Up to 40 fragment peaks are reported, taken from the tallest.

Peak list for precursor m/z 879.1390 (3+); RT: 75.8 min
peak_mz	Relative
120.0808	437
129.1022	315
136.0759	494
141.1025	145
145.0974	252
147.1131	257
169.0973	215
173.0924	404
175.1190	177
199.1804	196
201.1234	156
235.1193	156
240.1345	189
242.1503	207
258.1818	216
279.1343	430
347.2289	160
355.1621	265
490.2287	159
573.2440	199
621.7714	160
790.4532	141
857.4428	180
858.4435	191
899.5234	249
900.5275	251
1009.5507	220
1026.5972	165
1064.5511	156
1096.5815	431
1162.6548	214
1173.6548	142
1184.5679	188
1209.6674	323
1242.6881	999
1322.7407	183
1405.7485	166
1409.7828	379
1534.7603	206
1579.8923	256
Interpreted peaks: no assignments
Proposed sequence: unknown

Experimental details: The sample: organism: Metallosphaera javensis; material: whole cells; treatment: none (host monoculture). Digestion protease: trypsin. The instrument in this experiment was Orbitrap Exploris 480; ions were fragmented by HCD.